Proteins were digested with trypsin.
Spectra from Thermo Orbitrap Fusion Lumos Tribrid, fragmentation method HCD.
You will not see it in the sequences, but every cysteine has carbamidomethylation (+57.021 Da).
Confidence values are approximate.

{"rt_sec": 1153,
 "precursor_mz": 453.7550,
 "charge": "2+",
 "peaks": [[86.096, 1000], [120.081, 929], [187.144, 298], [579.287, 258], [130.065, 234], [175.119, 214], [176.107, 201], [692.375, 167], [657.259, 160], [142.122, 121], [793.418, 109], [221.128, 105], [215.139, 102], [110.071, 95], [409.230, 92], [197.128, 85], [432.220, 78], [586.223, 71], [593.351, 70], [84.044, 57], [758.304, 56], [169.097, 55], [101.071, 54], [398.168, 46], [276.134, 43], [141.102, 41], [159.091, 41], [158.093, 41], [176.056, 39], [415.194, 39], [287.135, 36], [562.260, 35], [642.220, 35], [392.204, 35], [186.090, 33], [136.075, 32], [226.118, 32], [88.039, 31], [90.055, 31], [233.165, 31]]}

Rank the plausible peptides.
1. ITIFQER	99%

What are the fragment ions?
86.096: immonium L/I
120.081: immonium F
187.144: a2
579.287: y4
175.119: y1
692.375: y5
793.418: y6
215.139: b2
197.128: b2-H2O
432.220: y3
84.044: immonium E-H2O
101.071: immonium Q
276.134: internal-FQ
158.093: y1-NH3
415.194: y3-NH3
287.135: y2-NH3
562.260: y4-NH3

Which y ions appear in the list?
y1, y3, y4, y5 and y6.

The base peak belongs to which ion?
m/z 86.096, ion immonium L/I, the immonium ion of leucine or isoleucine.

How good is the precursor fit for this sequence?
Against the calculated m/z of 453.7558, the error is -1.8 ppm.

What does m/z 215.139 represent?
The peak at m/z 215.139 is the ion b2, which here means the first 2 residues (IT), charge 1+.